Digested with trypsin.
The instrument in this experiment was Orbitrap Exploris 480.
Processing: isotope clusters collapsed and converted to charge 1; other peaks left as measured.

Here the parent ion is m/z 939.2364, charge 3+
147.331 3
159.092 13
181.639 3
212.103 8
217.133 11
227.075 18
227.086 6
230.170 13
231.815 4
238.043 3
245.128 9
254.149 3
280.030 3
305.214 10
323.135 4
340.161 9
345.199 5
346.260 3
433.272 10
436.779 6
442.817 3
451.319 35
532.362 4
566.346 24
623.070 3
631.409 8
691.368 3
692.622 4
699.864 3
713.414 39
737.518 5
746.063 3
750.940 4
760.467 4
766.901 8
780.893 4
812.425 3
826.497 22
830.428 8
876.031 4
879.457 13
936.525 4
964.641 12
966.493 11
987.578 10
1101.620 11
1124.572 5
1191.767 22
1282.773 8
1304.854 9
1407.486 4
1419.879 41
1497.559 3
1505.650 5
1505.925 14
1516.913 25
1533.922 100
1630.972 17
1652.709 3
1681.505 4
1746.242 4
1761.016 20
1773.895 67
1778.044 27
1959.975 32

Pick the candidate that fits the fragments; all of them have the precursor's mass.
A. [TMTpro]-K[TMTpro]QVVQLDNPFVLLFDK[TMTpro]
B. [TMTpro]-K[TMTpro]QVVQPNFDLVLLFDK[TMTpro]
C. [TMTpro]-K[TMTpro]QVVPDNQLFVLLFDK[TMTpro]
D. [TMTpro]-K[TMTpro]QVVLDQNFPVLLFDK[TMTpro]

Chosen: A ([TMTpro]-K[TMTpro]QVVQLDNPFVLLFDK[TMTpro]). Per candidate, the matched b and y ions number 14 for A, 9 for B, 9 for C and 11 for D.

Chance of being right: 99%
Assigned peaks:
* 212.10 = int. NP
* 217.13 = int. PF-CO
* 245.13 = int. PF
* 305.21 = tag ion
* 451.32 = y1
* 532.36 = b4++
* 566.35 = y2
* 713.41 = y3
* 737.52 = b1
* 826.50 = y4
* 964.64 = b3
* 1191.77 = b5
* 1282.77 = y8
* 1304.85 = b6
* 1419.88 = b7
* 1505.93 = a8
* 1533.92 = b8
* 1630.97 = b9
* 1761.02 = b10-NH3
* 1778.04 = b10